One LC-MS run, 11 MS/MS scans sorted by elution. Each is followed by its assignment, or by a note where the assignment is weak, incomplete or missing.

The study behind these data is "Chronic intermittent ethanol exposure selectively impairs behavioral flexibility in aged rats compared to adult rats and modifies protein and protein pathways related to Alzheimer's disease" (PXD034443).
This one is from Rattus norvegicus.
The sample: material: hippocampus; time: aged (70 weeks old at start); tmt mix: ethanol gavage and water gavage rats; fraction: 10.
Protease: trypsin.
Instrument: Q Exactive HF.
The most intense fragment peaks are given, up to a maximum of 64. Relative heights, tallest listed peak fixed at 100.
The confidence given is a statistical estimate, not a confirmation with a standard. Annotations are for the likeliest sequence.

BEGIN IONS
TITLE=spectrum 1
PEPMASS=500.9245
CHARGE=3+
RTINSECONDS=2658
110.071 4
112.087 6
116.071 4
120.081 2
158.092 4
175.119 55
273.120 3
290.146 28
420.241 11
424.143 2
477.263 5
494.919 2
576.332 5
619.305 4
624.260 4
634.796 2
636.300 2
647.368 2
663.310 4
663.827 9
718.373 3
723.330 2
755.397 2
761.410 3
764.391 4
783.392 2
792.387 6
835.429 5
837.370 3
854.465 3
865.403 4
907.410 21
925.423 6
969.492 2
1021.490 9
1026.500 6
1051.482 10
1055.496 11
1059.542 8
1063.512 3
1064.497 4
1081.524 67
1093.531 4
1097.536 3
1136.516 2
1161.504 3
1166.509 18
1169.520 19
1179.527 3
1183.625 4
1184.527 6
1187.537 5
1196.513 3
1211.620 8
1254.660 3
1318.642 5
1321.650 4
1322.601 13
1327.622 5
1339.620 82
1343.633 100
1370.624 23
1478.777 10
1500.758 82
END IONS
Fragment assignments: none
Likeliest peptide: unidentified

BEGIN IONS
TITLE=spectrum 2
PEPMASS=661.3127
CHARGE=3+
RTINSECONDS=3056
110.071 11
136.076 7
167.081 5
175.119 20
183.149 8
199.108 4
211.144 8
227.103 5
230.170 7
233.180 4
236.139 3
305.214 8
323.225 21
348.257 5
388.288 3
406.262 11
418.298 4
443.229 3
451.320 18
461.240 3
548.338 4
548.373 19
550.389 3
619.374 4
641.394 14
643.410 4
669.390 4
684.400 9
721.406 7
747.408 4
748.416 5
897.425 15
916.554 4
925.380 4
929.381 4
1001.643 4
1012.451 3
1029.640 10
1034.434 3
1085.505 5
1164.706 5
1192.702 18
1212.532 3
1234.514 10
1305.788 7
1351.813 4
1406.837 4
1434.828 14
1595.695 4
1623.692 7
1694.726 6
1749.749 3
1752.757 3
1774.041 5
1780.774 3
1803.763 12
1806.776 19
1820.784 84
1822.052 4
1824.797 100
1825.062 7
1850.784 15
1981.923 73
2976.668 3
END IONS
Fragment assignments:
136.076 → Y immonium
175.119 → y1
305.214 → intact tag
548.338 → b3
619.374 → b4
748.416 → b5
897.425 → y7
1012.451 → y8
1085.505 → b8
1234.514 → y10
1595.695 → a12
1623.692 → b12
1694.726 → b13
1981.923 → precursor
Likeliest peptide: [+304.2071]-GSVAEAEDC[+57.0215]YNTALR with a sodium ion in place of a proton (+21.982 Da) (unlocalised)
Estimated probability: 40%

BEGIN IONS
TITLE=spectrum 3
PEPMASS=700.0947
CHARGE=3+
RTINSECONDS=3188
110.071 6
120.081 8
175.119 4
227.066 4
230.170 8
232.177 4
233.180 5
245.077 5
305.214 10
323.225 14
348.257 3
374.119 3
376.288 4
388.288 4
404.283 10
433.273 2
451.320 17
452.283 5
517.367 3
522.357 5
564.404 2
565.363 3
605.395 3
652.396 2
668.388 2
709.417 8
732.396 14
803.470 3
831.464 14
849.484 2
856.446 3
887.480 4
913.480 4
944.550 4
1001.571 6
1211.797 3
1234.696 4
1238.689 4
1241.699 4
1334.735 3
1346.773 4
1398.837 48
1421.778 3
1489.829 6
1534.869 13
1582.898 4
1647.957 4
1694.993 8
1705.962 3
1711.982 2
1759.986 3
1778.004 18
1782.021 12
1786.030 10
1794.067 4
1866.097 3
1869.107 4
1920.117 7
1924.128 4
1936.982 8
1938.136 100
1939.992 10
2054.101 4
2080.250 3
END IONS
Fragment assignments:
305.214 → intact tag
376.288 → a1
404.283 → b1
451.320 → y1
517.367 → b2
564.404 → y2
887.480 → b6
1211.797 → y5
1534.869 → b9
1647.957 → b10
1694.993 → y10
Likeliest peptide: [+304.2071]-VLS[-18.0106]ADDK[+304.2071]TNIK[+304.2071]
Estimated probability: 20%
Alternatives: [+304.2071]-VLSAD[-18.0106]DK[+304.2071]TNIK[+304.2071] (confidence 10%); [+304.2071]-VLSADD[-18.0106]K[+304.2071]TNIK[+304.2071] (confidence 10%)

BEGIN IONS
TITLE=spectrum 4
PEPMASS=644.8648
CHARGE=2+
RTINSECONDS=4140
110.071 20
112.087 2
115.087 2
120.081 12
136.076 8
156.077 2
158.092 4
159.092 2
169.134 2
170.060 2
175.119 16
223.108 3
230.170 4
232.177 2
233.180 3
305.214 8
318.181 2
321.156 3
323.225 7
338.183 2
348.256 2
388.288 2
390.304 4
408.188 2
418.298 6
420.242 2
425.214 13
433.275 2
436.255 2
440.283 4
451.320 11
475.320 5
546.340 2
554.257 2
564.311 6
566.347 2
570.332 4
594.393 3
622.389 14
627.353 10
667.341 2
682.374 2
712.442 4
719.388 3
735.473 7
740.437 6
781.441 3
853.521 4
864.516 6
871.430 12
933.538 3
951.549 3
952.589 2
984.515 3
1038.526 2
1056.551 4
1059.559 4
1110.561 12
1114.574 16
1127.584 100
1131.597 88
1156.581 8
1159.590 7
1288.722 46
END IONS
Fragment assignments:
112.087 → R-NH3 immonium
120.081 → F immonium
136.076 → Y immonium
158.092 → y1-NH3
175.119 → y1
305.214 → intact tag
318.181 → internal GFI
321.156 → y2-NH3
338.183 → y2
390.304 → a1
408.188 → y3-NH3
418.298 → b1
425.214 → y3
475.320 → b2
554.257 → y4
594.393 → a3
622.389 → b3
667.341 → y5
735.473 → b4
864.516 → b5
871.430 → y7
933.538 → b6-H2O
951.549 → b6
1288.722 → precursor
Likeliest peptide: [+304.2071]-IGFIESYR
Estimated probability: 99%

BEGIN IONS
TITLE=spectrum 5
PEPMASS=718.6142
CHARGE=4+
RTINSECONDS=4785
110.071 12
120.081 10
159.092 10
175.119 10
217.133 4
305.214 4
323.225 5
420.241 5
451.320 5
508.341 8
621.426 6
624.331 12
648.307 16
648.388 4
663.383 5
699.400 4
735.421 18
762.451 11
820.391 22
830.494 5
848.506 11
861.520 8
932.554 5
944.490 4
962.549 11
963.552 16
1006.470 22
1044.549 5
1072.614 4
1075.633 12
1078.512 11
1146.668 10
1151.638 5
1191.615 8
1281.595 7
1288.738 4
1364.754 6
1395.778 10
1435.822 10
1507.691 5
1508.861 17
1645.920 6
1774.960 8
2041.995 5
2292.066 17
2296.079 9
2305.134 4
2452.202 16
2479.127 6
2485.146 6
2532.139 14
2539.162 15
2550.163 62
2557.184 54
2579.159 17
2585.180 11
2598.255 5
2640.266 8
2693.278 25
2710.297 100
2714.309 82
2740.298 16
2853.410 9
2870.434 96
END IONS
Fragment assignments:
120.081 → F immonium
159.092 → W immonium
175.119 → y1
305.214 → intact tag
420.241 → b1
944.490 → y8
1281.595 → y10
1364.754 → b6
1507.691 → y12
2041.995 → b11
2305.134 → y16
2452.202 → y17
2598.255 → b16
Likeliest peptide: [+304.2071]-DFFSMK[+304.2071]PEWENLNQSNVR plus a sodium ion in place of a proton (+21.982 Da), site not determined
Estimated probability: 40%

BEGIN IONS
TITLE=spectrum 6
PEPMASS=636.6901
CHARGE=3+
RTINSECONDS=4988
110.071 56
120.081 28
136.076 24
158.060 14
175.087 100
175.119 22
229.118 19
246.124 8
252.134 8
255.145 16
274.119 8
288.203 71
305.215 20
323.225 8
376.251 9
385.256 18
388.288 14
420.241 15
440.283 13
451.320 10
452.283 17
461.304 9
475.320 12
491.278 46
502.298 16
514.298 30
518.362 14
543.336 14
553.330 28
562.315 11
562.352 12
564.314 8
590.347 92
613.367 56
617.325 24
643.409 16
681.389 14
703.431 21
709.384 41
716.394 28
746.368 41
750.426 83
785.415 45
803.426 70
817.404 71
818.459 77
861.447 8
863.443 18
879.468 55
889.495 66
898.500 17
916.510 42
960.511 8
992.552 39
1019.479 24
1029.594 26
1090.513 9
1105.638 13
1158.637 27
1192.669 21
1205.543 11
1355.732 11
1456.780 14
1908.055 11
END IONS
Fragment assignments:
110.071 → H immonium
120.081 → F immonium
136.076 → Y immonium
175.119 → y1
229.118 → internal VE
255.145 → y2-NH3
305.215 → intact tag
385.256 → y3
452.283 → b1
514.298 → y4
553.330 → b2
613.367 → y5
716.394 → b3
750.426 → y6
785.415 → b4-H2O
803.426 → b4
879.468 → y7
898.500 → b5-H2O
916.510 → b5
992.552 → y8
1029.594 → b6
1105.638 → y9
1158.637 → b7
1192.669 → y10
1355.732 → y11
1456.780 → y12
1908.055 → precursor
Likeliest peptide: [+304.2071]-FTYSLLEHVELPR
Estimated probability: 99%

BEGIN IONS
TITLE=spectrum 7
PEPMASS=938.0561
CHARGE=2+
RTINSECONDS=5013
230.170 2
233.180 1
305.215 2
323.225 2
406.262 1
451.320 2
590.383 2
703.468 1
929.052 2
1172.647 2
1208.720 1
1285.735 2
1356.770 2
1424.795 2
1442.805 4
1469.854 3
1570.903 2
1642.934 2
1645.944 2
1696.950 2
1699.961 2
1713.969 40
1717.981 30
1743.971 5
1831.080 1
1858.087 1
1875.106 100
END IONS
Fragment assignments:
305.215 → intact tag
406.262 → b1
451.320 → y1
590.383 → b3
703.468 → b4
929.052 → precursor-H2O++
1172.647 → y7
1208.720 → b8
1285.735 → y8
1356.770 → y9
1424.795 → b10
1469.854 → y10
1875.106 → precursor
Likeliest peptide: [+304.2071]-TLAILQIESEK[+304.2071] and a sodium ion in place of a proton (+21.982 Da), position not fixed by the fragments
Estimated probability: 40%

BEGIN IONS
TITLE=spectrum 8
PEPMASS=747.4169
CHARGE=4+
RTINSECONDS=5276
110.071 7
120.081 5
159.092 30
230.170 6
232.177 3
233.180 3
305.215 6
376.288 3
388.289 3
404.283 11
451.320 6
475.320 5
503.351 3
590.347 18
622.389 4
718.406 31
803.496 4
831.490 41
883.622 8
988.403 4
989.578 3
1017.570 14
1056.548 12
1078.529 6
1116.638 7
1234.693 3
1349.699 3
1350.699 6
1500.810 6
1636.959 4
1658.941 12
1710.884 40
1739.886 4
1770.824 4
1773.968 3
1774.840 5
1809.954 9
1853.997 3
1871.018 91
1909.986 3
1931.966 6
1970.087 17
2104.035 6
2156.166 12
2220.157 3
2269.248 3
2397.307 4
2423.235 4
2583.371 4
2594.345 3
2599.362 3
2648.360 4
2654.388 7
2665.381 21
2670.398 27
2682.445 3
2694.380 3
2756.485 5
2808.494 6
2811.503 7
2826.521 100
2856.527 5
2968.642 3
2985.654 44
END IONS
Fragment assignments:
120.081 → F immonium
159.092 → W immonium
305.215 → intact tag
376.288 → a1
404.283 → b1
451.320 → y1
475.320 → b2
590.347 → b3
718.406 → b4
803.496 → a5
831.490 → b5
883.622 → y2
989.578 → a6
1017.570 → b6
1116.638 → b7
1350.699 → b9
1636.959 → y8
1773.968 → y9
1853.997 → y10-NH3
1871.018 → y10
1970.087 → y11
2104.035 → b15
2156.166 → y12
2269.248 → y13
2397.307 → y14
2583.371 → y16
Likeliest peptide: [+304.2071]-VADQLWVPDTYFLNDK[+304.2071]K[+304.2071] with a sodium ion in place of a proton (+21.982 Da) (unlocalised)
Estimated probability: 90%

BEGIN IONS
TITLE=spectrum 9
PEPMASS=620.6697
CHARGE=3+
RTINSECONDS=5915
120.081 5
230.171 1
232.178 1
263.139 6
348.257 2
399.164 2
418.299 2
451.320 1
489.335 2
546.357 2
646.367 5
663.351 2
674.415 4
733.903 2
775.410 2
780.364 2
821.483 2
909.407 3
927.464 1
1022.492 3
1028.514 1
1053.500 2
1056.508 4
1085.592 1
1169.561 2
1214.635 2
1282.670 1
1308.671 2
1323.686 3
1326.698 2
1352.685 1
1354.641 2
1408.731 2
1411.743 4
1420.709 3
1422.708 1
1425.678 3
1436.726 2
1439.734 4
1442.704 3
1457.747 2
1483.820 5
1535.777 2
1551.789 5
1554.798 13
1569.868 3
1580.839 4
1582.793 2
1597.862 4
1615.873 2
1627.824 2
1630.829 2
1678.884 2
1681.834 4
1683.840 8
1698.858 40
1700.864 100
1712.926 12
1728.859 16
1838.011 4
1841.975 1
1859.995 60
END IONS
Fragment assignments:
120.081 → F immonium
263.139 → y2
418.299 → b1
489.335 → b2
546.357 → b3
646.367 → y5
674.415 → b4
733.903 → b10-NH3++
775.410 → y6
821.483 → b5
909.407 → y7-NH3
1022.492 → y8-NH3
1085.592 → b7
1169.561 → y9-NH3
1214.635 → b8
1354.641 → y11-NH3
1425.678 → y12-NH3
1442.704 → y12
1483.820 → b10
1569.868 → a11
1580.839 → b11-NH3
1597.862 → b11
1859.995 → precursor
Likeliest peptide: [+304.2071]-LAGQFLEELRNPF with a sodium ion in place of a proton (+21.982 Da) (unlocalised)
Estimated probability: 90%

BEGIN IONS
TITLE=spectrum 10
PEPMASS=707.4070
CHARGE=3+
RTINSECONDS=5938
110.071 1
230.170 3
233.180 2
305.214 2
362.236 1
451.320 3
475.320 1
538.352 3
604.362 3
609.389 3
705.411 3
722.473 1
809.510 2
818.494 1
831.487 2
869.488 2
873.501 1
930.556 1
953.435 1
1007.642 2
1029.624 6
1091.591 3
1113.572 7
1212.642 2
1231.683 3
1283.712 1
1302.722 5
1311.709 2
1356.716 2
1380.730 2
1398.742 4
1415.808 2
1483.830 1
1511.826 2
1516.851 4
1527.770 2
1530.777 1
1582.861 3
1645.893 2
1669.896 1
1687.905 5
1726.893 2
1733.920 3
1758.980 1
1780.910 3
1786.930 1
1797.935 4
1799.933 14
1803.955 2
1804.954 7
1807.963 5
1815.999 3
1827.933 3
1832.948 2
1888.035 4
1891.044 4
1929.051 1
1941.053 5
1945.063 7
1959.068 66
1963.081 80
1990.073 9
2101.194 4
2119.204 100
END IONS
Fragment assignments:
305.214 → intact tag
362.236 → b1
451.320 → y1
475.320 → b2
538.352 → y2
604.362 → b3
609.389 → y3
705.411 → b4
722.473 → y4
809.510 → y5
818.494 → b5
1007.642 → y7
1113.572 → b8
1212.642 → b9
1231.683 → y9
1283.712 → a10
1302.722 → y10
1311.709 → b10
1380.730 → b11-H2O
1398.742 → b11
1415.808 → y11
1483.830 → a12
1511.826 → b12
1516.851 → y12
1582.861 → b13
1645.893 → y13
1669.896 → b14
1758.980 → y14
Likeliest peptide: [+304.2071]-GLETIASDVVSLASK[+304.2071] + a sodium ion in place of a proton (+21.982 Da) (site open)
Estimated probability: 90%

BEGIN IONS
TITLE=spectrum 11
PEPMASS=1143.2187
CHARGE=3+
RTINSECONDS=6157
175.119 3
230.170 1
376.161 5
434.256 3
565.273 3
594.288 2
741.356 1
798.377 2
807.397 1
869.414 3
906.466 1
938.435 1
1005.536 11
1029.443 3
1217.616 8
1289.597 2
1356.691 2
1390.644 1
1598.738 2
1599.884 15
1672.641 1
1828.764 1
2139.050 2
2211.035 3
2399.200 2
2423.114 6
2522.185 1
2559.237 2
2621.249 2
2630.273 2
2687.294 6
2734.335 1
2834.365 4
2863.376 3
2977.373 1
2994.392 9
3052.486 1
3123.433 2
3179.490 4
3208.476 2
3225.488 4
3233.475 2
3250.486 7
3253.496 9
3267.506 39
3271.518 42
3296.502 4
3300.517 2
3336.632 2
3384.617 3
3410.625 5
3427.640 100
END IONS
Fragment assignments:
175.119 → y1
376.161 → y2-NH3
434.256 → b1
565.273 → y4
594.288 → b2
741.356 → b3
798.377 → b4
807.397 → y6
869.414 → b5
906.466 → y7
1005.536 → y8
1029.443 → b6
1217.616 → y10
1289.597 → b8
1356.691 → y11-NH3
1390.644 → b9
1599.884 → y13
1828.764 → b12
2139.050 → y17
2211.035 → b15
2399.200 → y19
2423.114 → b17
2522.185 → b18
2559.237 → y20
2621.249 → b19
2630.273 → y21
2687.294 → y22
2734.335 → b20
2834.365 → y23
2863.376 → b21
2977.373 → y24-NH3
2994.392 → y24
3427.640 → precursor
Likeliest peptide: [+304.2071]-EC[+57.0215]FGAC[+57.0215]LFTC[+57.0215]YDLLRPDVVLETAW[+31.9898]R
Estimated probability: 90%